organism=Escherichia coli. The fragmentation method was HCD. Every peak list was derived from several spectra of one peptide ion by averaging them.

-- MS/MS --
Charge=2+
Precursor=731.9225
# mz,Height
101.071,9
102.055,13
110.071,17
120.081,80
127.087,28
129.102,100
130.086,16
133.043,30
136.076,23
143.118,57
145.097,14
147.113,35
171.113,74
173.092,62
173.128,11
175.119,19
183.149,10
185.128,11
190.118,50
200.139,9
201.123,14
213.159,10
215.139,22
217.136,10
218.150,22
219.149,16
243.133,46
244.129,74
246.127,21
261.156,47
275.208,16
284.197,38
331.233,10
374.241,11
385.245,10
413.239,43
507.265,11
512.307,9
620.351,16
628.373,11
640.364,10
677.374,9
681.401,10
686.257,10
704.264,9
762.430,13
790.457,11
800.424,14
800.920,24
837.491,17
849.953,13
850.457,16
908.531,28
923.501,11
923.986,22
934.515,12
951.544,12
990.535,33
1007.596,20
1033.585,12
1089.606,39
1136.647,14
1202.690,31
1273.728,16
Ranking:
- AVLEVAGVHNVLAK(+43.01)	almost certain
Monoisotopic mass: 1461.8304 Da | Matched intensity: 50% | Bonds covered: 9 of 13 | Protein: Small ribosomal subunit protein uS5 (rpsE, P0A7W1) | Protein positions: 113-126 | Species: Escherichia coli
Explained peaks:
102.06: imm(E)
110.07: imm(H)
143.12: a2
171.11: b2
173.09: y1-17
185.13: internal LA
190.12: y1
213.16: internal VL
215.14: internal LE-28
243.13: internal LE
244.13: y2-17
261.16: y2
284.20: b3
374.24: y3
385.25: a4
413.24: b4
512.31: b5
640.36: b7
934.52: y9-17
951.54: y9
990.54: b10
1033.59: y10-17
1089.61: b11
1202.69: b12
1273.73: b13